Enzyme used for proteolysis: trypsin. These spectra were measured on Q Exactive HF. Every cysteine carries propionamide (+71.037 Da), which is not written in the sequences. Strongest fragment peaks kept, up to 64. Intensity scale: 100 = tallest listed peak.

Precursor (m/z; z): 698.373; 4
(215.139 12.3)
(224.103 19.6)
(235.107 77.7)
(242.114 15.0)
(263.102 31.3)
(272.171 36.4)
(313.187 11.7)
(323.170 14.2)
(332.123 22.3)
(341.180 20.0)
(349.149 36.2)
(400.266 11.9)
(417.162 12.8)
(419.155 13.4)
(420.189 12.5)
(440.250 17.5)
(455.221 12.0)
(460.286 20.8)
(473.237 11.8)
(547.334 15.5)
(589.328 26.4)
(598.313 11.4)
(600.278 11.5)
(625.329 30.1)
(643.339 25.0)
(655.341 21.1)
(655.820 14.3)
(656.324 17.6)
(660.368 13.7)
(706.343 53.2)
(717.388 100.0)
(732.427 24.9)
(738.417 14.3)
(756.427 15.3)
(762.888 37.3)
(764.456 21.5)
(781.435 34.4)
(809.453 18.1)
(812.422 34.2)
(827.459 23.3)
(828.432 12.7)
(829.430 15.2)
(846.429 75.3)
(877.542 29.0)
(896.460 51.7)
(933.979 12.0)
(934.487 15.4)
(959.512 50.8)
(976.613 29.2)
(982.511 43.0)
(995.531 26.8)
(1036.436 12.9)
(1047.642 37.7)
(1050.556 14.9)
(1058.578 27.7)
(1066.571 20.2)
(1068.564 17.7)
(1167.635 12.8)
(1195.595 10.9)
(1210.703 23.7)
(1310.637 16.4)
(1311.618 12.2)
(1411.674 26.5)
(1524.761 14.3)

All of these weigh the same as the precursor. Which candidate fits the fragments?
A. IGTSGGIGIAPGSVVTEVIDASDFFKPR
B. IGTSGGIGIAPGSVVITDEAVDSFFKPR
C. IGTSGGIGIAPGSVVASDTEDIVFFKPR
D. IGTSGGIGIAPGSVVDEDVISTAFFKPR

IGTSGGIGIAPGSVVITDEAVDSFFKPR, option B.

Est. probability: 99%
Ion assignments: 272.171: y2+; 400.266: y3+; 547.334: y4+; 781.435: y6+; 896.460: y7+; 995.531: y8+; 1066.571: y9+; 1195.595: y10+; 598.313: y10++; 1310.637: y11+; 655.820: y11++; 1411.674: y12+; 706.343: y12++; 1524.761: y13+; 762.888: y13++; 812.422: y14++; 933.979: y17++; 982.511: y18++; 655.341: y18+++; 473.237: b6+; 643.339: b8+; 756.427: b9+; 827.459: b10+; 1068.564: b13+; 1167.635: b14+; 341.180: b4-H2O+; 455.221: b6-H2O+; 625.329: b8-H2O+; 738.417: b9-H2O+; 809.453: b10-H2O+; 1050.556: b13-H2O+; 215.139: internal-IT; 224.103: internal-PGS-H2O; 235.107: internal-SF; 242.114: internal-PGS; 417.162: internal-TDEA; 440.250: internal-PGSVV; 656.324: y11++ 13C; 934.487: y17++ 13C
Further peaks fit a co-eluting peptide: DFSSPSTWQVLEGAEATLR/3 at m/z 698.68, with 263.102: b2+; 460.286: y4+; 589.328: y5+; 660.368: y6+; 717.388: y7+; 846.429: y8+; 959.512: y9+; 1036.436: b9+; 1058.578: y10+